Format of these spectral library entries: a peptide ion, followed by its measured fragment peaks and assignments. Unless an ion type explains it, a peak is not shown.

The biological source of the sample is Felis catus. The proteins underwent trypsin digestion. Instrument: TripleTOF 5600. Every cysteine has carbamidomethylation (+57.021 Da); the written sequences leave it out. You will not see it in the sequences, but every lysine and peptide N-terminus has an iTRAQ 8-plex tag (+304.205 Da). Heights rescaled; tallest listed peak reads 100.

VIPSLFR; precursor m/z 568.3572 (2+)
175.120	23	y1
280.165	13	internal IPS-H2O
298.178	10	internal IPS
305.160	10	y2-NH3
305.212	19	tag ion
322.189	5	y2
376.279	13	a1
404.279	71	b1
435.278	5	y3
445.247	8	internal PSLF
517.367	26	b2
522.298	7	y4
602.329	13	y5-NH3
619.355	72	y5
732.443	100	y6
1135.719	97	precursor
How sure: secure